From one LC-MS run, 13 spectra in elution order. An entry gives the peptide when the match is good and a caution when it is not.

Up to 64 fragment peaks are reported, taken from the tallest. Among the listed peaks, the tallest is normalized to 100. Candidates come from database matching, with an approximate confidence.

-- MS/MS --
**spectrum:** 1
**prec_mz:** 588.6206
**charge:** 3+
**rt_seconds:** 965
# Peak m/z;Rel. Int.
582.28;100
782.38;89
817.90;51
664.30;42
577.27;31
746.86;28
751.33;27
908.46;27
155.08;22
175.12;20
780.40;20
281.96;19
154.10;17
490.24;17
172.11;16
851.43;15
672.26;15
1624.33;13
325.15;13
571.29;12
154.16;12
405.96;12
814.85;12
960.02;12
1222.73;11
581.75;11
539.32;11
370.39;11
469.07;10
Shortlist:
- QAAALRGEAGSSSSSNNR picked at isotope +1 | 90%
Explained peaks: 582.28 -> prec-H2O^3, 782.38 -> y(16)^2, 817.90 -> y(17)^2, 664.30 -> y(6), 577.27 -> y(5), 746.86 -> y(15)^2, 751.33 -> y(7), 908.46 -> b(10)-NH3, 175.12 -> y(1), 780.40 -> b(8)-NH3, 490.24 -> y(4), 172.11 -> a(2), 851.43 -> b(9)-NH3, 325.15 -> b(4)-NH3

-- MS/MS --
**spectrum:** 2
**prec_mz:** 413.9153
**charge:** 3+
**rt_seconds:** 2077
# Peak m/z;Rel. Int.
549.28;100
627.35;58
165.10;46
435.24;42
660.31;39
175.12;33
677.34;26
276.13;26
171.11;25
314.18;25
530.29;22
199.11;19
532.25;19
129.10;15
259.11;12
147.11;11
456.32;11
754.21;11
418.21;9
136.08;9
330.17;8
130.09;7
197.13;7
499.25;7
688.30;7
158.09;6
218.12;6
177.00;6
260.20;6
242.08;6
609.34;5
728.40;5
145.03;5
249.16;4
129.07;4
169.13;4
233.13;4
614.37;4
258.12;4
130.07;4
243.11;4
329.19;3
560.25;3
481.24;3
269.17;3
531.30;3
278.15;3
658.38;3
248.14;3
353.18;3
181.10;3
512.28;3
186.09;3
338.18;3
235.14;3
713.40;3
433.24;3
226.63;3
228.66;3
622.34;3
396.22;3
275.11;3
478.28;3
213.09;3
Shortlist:
- KKPDLSDPVLK | 60%
- other | 40%
Explained peaks: 435.24 -> y(8)-NH3^2, 129.10 -> b(2)^2, 147.11 -> y(1), 456.32 -> y(4), 130.09 -> y(1)-NH3, 260.20 -> y(2), 658.38 -> y(6), 235.14 -> b(4)^2, 226.63 -> b(4)-NH3^2, 228.66 -> y(4)^2

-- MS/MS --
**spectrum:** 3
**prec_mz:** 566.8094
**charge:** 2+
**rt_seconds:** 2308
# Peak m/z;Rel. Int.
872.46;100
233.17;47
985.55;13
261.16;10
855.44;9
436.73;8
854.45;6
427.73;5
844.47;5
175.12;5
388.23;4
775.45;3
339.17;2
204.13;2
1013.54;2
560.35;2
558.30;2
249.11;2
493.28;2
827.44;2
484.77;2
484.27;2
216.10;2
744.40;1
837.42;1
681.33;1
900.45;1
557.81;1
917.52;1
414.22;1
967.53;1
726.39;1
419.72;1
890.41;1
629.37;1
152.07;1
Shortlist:
- FLD[-18.0106]SQTGVKR | 90%
Explained peaks: 872.46 -> y(8), 233.17 -> a(2), 985.55 -> y(9), 261.16 -> b(2), 855.44 -> y(8)-NH3, 436.73 -> y(8)^2, 854.45 -> y(8)-H2O, 427.73 -> y(8)-H2O^2, 175.12 -> y(1), 388.23 -> y(7)^2, 775.45 -> y(7), 560.35 -> y(5), 558.30 -> prec-NH3^2, 493.28 -> y(9)^2, 484.77 -> y(9)-NH3^2, 484.27 -> y(9)-H2O^2, 216.10 -> int(SQ), 557.81 -> prec-H2O^2, 967.53 -> y(9)-H2O

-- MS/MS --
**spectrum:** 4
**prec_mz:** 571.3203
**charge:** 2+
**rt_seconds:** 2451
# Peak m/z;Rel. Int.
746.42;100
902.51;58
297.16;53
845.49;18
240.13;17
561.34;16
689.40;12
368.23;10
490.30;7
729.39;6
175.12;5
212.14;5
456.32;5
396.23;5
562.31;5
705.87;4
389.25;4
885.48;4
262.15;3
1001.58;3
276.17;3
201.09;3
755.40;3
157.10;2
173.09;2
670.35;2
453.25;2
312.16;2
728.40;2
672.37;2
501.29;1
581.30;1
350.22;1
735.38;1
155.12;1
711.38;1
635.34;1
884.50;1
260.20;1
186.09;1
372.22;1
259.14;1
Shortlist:
- [+26.0157]-GGVGVGQATLTR | 90%
Explained peaks: 746.42 -> y(7), 902.51 -> y(9), 297.16 -> b(4), 845.49 -> y(8), 240.13 -> b(3), 561.34 -> y(5), 689.40 -> y(6), 368.23 -> a(5), 490.30 -> y(4), 729.39 -> y(7)-NH3, 175.12 -> y(1), 212.14 -> a(3), 396.23 -> b(5), 562.31 -> prec-H2O^2, 389.25 -> y(3), 885.48 -> y(9)-NH3, 1001.58 -> y(10), 276.17 -> y(2), 157.10 -> int(GV), 173.09 -> int(AT), 453.25 -> b(6), 728.40 -> y(7)-H2O, 672.37 -> y(6)-NH3, 501.29 -> y(10)^2, 581.30 -> b(7), 735.38 -> b(9)-H2O, 884.50 -> y(9)-H2O, 186.09 -> int(GQ), 372.22 -> y(3)-NH3, 259.14 -> y(2)-NH3

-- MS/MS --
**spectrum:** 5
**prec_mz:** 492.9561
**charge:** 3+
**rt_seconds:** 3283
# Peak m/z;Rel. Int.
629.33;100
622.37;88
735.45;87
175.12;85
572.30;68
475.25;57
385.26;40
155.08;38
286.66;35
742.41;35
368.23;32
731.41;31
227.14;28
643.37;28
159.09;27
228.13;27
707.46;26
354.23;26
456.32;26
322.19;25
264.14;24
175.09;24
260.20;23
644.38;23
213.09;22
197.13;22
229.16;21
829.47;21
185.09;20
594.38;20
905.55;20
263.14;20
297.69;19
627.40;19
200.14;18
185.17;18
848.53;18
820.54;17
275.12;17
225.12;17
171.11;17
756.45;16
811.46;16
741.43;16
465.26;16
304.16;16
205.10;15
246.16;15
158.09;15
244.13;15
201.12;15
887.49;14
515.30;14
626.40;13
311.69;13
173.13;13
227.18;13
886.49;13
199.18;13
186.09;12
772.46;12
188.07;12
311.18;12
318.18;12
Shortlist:
- PGRPTLLLGPPSSGK | 99%
Explained peaks: 629.33 -> y(7), 622.37 -> b(6), 735.45 -> b(7), 572.30 -> y(6), 475.25 -> y(5), 155.08 -> b(2), 286.66 -> y(6)^2, 742.41 -> y(8), 368.23 -> b(7)^2, 707.46 -> a(7), 594.38 -> a(6), 905.55 -> b(9), 848.53 -> b(8), 820.54 -> a(8), 311.69 -> b(6)^2, 311.18 -> b(3)

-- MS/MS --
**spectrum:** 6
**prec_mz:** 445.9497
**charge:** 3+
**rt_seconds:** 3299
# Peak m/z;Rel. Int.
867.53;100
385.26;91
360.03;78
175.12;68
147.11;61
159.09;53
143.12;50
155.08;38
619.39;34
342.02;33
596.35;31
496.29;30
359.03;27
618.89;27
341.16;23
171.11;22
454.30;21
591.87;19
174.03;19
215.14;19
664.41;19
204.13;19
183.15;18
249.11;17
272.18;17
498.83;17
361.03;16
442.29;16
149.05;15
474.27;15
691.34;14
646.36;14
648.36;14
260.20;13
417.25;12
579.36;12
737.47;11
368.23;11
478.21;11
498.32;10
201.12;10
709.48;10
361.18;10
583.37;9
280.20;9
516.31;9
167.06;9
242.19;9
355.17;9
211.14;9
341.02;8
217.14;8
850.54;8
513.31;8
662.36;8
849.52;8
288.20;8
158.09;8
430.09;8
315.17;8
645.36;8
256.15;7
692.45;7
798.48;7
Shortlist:
- VAGLKPKITLE[-18.0106]GK | 70%
- VAGLKPKIT[-18.0106]LEGK | 15%
- other | 15%
Explained peaks for the leading candidate: 867.53 -> y(8), 147.11 -> y(1), 143.12 -> a(2), 619.39 -> y(12)^2+i, 618.89 -> y(12)^2, 171.11 -> b(2), 664.41 -> int(PKITLE[-18.0106]), 204.13 -> y(2), 498.32 -> y(9)^2, 583.37 -> y(11)^2, 849.52 -> y(8)-H2O, 315.17 -> y(3), 256.15 -> y(5)-H2O^2

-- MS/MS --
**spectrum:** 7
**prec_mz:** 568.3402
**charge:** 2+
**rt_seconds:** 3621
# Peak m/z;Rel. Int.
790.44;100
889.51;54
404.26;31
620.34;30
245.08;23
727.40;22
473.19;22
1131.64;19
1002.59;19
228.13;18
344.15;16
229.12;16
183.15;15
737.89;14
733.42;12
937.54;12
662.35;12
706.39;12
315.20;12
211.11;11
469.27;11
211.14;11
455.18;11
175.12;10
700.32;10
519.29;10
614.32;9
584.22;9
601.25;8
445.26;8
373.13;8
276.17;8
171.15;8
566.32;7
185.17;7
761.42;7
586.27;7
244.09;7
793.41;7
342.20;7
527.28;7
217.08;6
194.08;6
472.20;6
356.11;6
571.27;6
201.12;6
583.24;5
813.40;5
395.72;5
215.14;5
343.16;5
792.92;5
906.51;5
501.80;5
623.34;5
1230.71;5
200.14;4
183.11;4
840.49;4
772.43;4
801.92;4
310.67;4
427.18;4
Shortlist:
- VVPILSPDPAK | 90%
Explained peaks: 727.40 -> y(7), 937.54 -> y(9), 315.20 -> y(3), 469.27 -> y(9)^2, 614.32 -> y(6), 171.15 -> a(2), 527.28 -> y(5), 201.12 -> y(2)-NH3, 200.14 -> y(2)-H2O, 840.49 -> y(8)

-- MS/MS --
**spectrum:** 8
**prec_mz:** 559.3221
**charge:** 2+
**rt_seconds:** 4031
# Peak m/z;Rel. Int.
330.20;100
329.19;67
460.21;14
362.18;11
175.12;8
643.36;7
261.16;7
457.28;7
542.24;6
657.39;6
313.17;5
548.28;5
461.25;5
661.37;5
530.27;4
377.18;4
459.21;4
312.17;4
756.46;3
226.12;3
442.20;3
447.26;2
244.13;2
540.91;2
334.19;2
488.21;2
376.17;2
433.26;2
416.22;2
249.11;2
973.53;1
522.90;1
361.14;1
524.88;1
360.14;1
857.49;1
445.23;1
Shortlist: unidentified

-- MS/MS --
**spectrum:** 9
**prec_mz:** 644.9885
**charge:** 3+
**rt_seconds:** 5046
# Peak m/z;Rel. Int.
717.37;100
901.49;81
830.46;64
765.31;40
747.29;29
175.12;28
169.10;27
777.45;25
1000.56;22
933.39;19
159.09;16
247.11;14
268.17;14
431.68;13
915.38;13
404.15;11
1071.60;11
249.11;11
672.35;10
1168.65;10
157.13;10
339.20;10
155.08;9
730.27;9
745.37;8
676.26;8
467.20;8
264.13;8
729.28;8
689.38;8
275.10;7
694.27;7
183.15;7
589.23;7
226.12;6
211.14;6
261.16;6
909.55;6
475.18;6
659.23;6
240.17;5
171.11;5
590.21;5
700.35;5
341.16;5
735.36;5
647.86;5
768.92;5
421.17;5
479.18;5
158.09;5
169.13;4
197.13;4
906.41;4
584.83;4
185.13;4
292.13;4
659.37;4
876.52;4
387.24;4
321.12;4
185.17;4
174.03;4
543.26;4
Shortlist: unidentified

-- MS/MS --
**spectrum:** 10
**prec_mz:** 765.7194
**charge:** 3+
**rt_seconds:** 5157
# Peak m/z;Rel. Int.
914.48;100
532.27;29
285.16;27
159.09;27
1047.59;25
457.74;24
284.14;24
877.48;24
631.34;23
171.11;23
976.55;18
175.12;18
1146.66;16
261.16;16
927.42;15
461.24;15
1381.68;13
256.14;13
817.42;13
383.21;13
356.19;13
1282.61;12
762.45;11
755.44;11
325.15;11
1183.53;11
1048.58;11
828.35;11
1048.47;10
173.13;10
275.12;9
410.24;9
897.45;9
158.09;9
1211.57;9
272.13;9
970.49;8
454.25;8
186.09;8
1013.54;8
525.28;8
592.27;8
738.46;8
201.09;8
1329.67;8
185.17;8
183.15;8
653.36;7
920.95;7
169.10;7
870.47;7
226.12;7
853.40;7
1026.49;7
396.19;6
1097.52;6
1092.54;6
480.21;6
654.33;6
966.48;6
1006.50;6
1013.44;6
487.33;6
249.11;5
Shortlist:
- GLNAVC[+57.0215]THLGC[+57.0215]VVPWVAAENK | 99%
Explained peaks: 914.48 -> y(8), 532.27 -> y(5), 285.16 -> b(3), 159.09 -> imm. W, 457.74 -> y(8)^2, 284.14 -> int(PW), 631.34 -> y(6), 171.11 -> b(2), 261.16 -> y(2), 461.24 -> y(4), 1381.68 -> b(13), 256.14 -> int(PW-CO), 817.42 -> y(7), 383.21 -> int(VPW), 356.19 -> b(4), 1282.61 -> b(12), 1183.53 -> b(11), 897.45 -> y(8)-NH3, 158.09 -> int(NA-CO), 272.13 -> int(AAE), 970.49 -> y(17)^2, 454.25 -> int(PWVA), 186.09 -> int(NA), 1013.54 -> y(9), 525.28 -> int(PWVAA), 592.27 -> b(11)^2, 201.09 -> int(AE), 1329.67 -> y(12), 920.95 -> y(16)^2, 853.40 -> b(8), 654.33 -> int(PWVAAE), 966.48 -> b(9)

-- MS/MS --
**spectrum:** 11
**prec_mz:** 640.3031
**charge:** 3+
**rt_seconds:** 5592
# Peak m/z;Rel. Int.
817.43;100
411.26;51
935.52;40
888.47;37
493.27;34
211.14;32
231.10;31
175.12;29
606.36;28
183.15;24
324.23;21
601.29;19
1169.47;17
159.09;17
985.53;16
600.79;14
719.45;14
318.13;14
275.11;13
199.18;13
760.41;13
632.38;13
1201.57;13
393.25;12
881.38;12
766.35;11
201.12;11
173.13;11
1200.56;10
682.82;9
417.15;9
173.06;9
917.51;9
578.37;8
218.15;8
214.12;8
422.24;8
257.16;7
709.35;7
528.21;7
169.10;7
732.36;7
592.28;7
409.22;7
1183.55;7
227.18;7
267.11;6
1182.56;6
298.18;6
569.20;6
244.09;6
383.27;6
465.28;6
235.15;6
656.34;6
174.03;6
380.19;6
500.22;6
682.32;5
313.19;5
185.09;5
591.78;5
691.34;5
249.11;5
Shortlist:
- GDAGGVVYPGGAFDPLGFAK with an aluminium ion in place of three protons (+23.958 Da) (unlocalised) | 40%
- other | 60%
Explained peaks: 601.29 -> y(12)^2+i, 600.79 -> y(12)^2, 632.38 -> y(6), 1201.57 -> y(12)+i, 201.12 -> y(2)-NH3, 1200.56 -> y(12), 173.06 -> b(2), 218.15 -> y(2), 422.24 -> y(4), 592.28 -> y(12)-H2O^2+i, 1183.55 -> y(12)-H2O+i, 1182.56 -> y(12)-H2O, 244.09 -> b(3), 682.32 -> y(13)^2, 591.78 -> y(12)-H2O^2

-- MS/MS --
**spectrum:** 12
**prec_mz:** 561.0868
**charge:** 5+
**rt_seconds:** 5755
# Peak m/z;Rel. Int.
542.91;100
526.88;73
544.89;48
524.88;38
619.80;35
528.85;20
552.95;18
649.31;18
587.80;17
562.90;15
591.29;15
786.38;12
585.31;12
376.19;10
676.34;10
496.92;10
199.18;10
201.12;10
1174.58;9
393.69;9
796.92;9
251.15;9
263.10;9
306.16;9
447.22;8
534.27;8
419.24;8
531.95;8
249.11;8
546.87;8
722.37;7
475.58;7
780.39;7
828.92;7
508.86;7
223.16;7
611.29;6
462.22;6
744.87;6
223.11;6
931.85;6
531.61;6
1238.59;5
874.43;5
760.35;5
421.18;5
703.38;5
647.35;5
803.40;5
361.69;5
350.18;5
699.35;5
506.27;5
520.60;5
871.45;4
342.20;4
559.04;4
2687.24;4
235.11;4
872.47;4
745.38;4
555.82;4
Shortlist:
- FDILAENLLDPAHLPFAHHGVM[+15.9949]GNR picked at isotope +1 | 99%
Explained peaks: 619.80 -> y(11)^2, 552.95 -> y(15)^3, 649.31 -> y(6), 587.80 -> y(11)-CH4SO^2, 591.29 -> y(16)^3, 786.38 -> y(7), 585.31 -> y(6)-CH4SO, 376.19 -> b(3), 676.34 -> y(12)^2, 496.92 -> y(13)^3, 1174.58 -> y(11)-CH4SO, 393.69 -> y(7)^2, 796.92 -> y(15)-CH4SO^2, 263.10 -> b(2), 306.16 -> int(PAH), 419.24 -> int(PAHL), 722.37 -> y(7)-CH4SO, 780.39 -> y(14)^2, 828.92 -> y(15)^2, 462.22 -> y(8)^2, 744.87 -> y(13)^2, 1238.59 -> y(11), 421.18 -> int(DPAH), 803.40 -> b(7), 361.69 -> y(7)-CH4SO^2, 520.60 -> y(14)^3, 342.20 -> int(DIL), 235.11 -> a(2)

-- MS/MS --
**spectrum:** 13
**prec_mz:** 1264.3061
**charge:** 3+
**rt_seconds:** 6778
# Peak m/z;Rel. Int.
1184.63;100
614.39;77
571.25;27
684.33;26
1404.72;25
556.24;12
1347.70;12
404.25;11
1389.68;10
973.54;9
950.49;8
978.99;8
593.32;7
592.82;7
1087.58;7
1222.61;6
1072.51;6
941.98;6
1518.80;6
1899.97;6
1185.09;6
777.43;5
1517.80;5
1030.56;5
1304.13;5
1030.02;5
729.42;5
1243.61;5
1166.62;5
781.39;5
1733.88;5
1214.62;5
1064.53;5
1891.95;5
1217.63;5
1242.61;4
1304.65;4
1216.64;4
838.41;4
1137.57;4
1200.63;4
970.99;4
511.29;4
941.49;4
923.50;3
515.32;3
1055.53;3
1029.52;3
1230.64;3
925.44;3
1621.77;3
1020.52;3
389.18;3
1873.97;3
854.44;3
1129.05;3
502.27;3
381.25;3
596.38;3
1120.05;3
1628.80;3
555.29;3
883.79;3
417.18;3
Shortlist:
- KPGSQGEPGSFLGFE[-18.0106]ASLKGTSELGYPGGPFDPLGLSK | 15%
- KPGSQGEPGSFLGFEAS[-18.0106]LKGTSELGYPGGPFDPLGLSK | 5%
- other | 80%
Explained peaks for the leading candidate: 1184.63 -> y(12), 614.39 -> y(6), 571.25 -> int(PGGPFD), 684.33 -> b(7), 1404.72 -> y(14), 556.24 -> int(PGSQGE), 1347.70 -> y(13), 404.25 -> y(4), 1389.68 -> b(14), 973.54 -> y(9), 950.49 -> b(19)^2, 978.99 -> b(20)^2, 593.32 -> y(12)^2+i, 592.82 -> y(12)^2, 1087.58 -> y(11), 1222.61 -> b(25)^2, 1072.51 -> b(11), 941.98 -> b(19)-NH3^2, 1518.80 -> y(15)+i, 1899.97 -> b(19), 1185.09 -> b(24)-H2O^2, 1517.80 -> y(15), 1030.56 -> y(10), 1304.13 -> b(26)^2, 1030.02 -> b(21)^2+i, 729.42 -> y(7), 1243.61 -> b(13)+i, 1166.62 -> y(12)-H2O, 781.39 -> b(8), 1733.88 -> y(17), 1214.62 -> a(13), 1064.53 -> b(22)-NH3^2, 1891.95 -> y(19), 1242.61 -> b(13), 838.41 -> b(9), 1137.57 -> b(23)^2, 941.49 -> b(19)-H2O^2, 1029.52 -> b(21)^2, 925.44 -> b(10), 1020.52 -> b(21)-H2O^2, 389.18 -> int(PGSF), 1129.05 -> b(23)-NH3^2, 502.27 -> int(PGSFL), 381.25 -> int(PLGL), 596.38 -> y(6)-H2O, 555.29 -> b(6), 417.18 -> int(FE[-18.0106]AS)

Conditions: Source species: Chlamydomonas reinhardtii. Digestion protease: trypsin. Acquired on Orbitrap Exploris 480.